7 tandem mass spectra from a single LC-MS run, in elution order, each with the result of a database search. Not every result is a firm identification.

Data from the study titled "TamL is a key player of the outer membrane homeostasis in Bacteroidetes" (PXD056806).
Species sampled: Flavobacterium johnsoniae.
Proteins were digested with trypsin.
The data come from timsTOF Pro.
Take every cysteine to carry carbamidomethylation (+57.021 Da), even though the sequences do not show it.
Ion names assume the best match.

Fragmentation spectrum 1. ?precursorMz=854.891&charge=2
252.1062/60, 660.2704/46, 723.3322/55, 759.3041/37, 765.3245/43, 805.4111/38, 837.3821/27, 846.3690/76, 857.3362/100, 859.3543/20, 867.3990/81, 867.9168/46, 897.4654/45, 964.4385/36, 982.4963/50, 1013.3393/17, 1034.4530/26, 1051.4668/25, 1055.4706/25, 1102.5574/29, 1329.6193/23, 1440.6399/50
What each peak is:
m/z 252.11: b2
m/z 723.33: y5
m/z 759.30: b6
m/z 837.38: y7
m/z 846.37: precursor-NH3++
m/z 1440.64: y12-NH3
Candidate: NHETYNIGGFNEWK
Chance of being right: 90%
Modifications: none | Calculated monoisotopic mass: 1707.7641 Da | Explained intensity: 32% | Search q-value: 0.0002 | Order taken from the database: N1-H2, E3-N6, F10-K14

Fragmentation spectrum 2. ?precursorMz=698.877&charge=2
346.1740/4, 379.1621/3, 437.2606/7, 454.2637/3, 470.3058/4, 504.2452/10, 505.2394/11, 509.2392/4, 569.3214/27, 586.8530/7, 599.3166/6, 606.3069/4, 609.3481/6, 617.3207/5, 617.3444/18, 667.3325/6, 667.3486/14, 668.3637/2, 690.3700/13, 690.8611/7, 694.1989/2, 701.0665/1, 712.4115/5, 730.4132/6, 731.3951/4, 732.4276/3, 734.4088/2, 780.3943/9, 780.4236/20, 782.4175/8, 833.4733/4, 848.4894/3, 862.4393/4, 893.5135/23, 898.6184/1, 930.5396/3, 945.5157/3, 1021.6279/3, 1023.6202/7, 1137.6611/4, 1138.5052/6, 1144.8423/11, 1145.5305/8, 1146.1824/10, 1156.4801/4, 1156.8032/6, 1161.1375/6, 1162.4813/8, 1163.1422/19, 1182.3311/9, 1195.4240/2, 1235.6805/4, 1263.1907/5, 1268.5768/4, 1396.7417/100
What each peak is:
m/z 454.26: internal PDKL
m/z 504.25: b4
m/z 599.32: b5-H2O
m/z 617.34: y10++
m/z 667.35: y5
m/z 690.37: precursor-NH3++
m/z 730.41: b6
m/z 780.42: y6
m/z 893.51: y7
m/z 1396.74: precursor
Candidate: YPDKLISYIER
Chance of being right: 90%
Modifications: none | Calculated monoisotopic mass: 1395.7398 Da | Explained intensity: 44% | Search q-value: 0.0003 | Order taken from the database: P2-K4, S7-R11

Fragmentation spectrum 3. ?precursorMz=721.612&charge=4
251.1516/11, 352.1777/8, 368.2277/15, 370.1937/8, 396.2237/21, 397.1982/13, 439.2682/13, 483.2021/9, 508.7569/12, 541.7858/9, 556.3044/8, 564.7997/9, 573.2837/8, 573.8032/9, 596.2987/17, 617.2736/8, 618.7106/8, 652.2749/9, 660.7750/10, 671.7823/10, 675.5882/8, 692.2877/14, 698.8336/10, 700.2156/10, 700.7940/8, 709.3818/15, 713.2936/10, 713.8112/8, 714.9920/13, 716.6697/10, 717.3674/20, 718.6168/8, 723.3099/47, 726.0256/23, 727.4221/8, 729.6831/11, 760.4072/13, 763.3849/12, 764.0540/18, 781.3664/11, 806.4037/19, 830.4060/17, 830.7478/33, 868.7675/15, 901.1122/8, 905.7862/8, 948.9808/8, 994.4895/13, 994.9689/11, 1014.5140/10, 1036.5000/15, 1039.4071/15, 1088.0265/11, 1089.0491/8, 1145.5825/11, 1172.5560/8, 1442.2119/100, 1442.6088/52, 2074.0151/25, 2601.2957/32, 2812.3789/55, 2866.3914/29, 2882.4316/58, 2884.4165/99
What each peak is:
m/z 368.23: a4
m/z 396.22: b4
m/z 596.30: b6
m/z 709.38: b7
m/z 717.37: b14++
m/z 763.38: y21+++
m/z 806.40: y22+++
m/z 905.79: y25+++
m/z 994.49: b10-NH3
m/z 1088.03: y20++
m/z 1442.21: precursor++
m/z 2074.02: y19
m/z 2601.30: y24
m/z 2812.38: y26
Candidate: APNLAELTSNGVHEGTNRYEIGNADLK
Chance of being right: 90%
Modifications: none | Calculated monoisotopic mass: 2882.4159 Da | Explained intensity: 31% | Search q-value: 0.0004 | Order taken from the database: S9-E14, G15-K27

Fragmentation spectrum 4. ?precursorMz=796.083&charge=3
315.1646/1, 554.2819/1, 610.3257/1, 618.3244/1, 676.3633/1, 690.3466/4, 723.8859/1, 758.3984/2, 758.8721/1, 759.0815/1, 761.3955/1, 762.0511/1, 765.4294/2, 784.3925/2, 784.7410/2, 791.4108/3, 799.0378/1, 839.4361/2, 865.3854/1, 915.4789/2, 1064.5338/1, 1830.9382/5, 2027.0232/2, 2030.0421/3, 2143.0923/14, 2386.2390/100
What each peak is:
m/z 610.33: b11++
m/z 676.36: y6
m/z 690.35: y12++
m/z 723.89: b13++
m/z 758.87: y13++
m/z 839.44: y7
m/z 915.48: y16++
m/z 2030.04: y18
m/z 2386.24: precursor
Candidate: NKNSIISLHPDINTYTISEAR
Chance of being right: 45%
Alternative assignments: NKNSILSLHPDINTYTISEAR (confidence 45%)

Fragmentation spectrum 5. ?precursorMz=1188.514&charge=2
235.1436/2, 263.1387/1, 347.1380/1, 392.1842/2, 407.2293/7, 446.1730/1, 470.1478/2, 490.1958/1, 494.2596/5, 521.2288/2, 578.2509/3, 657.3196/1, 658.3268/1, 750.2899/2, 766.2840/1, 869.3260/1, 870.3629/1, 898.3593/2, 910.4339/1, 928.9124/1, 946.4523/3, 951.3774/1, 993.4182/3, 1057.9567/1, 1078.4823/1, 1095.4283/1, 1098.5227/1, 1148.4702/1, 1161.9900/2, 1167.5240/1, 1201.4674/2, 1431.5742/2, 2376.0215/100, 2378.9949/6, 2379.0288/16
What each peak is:
m/z 235.14: a2
m/z 263.14: b2
m/z 392.18: b3
m/z 407.23: y3
m/z 494.26: y4
m/z 521.23: b4
m/z 578.25: b5
m/z 657.32: y5
m/z 750.29: b7
m/z 946.45: y8
m/z 2376.02: precursor
Candidate: VYEEGGDFSTDVMSTTYSPYK
Chance of being right: 90%
Modifications: none | Calculated monoisotopic mass: 2375.0151 Da | Explained intensity: 71% | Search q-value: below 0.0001 | Order taken from the database: V1-Y2, G6-D7, F8-M13, S14-T16, P19-K21

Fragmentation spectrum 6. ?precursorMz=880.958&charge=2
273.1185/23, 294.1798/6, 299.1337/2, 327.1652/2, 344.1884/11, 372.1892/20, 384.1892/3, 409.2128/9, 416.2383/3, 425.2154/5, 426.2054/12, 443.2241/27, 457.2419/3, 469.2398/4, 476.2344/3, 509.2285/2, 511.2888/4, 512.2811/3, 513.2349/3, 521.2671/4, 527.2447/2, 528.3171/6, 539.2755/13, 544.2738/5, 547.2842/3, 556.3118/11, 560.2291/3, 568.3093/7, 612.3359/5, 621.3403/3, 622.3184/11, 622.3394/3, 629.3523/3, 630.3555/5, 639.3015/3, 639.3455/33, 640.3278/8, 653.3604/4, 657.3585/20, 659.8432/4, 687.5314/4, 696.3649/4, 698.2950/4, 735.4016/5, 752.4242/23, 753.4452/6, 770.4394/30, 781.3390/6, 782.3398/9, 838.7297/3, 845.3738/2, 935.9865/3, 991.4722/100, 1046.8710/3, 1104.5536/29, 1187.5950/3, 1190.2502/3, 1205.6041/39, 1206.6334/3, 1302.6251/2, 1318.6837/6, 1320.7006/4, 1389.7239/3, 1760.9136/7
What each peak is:
m/z 273.12: b3
m/z 294.18: y2
m/z 372.19: b4
m/z 409.21: y3
m/z 425.22: b5-H2O
m/z 443.22: b5
m/z 528.32: a6
m/z 539.28: b6-NH3
m/z 544.27: y10-NH3++
m/z 556.31: b6
m/z 639.35: b7-H2O
m/z 640.33: b7-NH3
m/z 657.36: b7
m/z 659.84: y12++
m/z 752.42: b8-H2O
m/z 770.44: b8
m/z 781.34: y7
m/z 991.47: y9
m/z 1104.55: y10
m/z 1187.60: y11-H2O
m/z 1205.60: y11
m/z 1318.68: y12
m/z 1389.72: y13
m/z 1760.91: precursor
Candidate: SNAVAITLPIGDEADFK
Chance of being right: 99%
Modifications: none | Calculated monoisotopic mass: 1759.8992 Da | Explained intensity: 73% | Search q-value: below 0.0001 | Order taken from the database: S1-A3, P9-I10, G11-A14, F16-K17

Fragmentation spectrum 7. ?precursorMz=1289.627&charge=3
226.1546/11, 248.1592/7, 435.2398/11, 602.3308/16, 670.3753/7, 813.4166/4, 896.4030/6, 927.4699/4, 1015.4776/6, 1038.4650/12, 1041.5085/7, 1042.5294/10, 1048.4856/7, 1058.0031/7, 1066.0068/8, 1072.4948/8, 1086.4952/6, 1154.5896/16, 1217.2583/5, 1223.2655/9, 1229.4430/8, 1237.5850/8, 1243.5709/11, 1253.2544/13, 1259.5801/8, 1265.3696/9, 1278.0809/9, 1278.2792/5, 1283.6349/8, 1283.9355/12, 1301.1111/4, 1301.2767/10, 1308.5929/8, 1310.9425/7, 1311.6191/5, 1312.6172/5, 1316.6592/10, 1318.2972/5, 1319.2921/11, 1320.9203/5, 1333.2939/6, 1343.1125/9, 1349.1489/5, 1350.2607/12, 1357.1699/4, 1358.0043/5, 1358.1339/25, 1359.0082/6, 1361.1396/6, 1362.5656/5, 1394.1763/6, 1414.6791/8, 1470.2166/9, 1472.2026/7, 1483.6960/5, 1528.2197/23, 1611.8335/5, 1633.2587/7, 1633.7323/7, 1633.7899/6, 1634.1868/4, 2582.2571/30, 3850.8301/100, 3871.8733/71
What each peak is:
m/z 248.16: y2
m/z 602.33: y5
m/z 670.38: b6
m/z 813.42: y7
m/z 927.47: y8
m/z 1015.48: b18++
m/z 1041.51: y9
m/z 1154.59: y10
m/z 1243.57: b22++
m/z 1283.63: precursor-H2O+++
m/z 1283.94: precursor-NH3+++
m/z 1633.26: b29++
Candidate: TETLPKPEDAPEDYVNETVEIDNIINNPNPAWTK
Chance of being right: 90%
Modifications: none | Calculated monoisotopic mass: 3865.8534 Da | Explained intensity: 15% | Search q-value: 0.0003 | Order taken from the database: T1-K6, P7-T18, V19-D22, N23-I24, P28-N29, P30-W32, T33-K34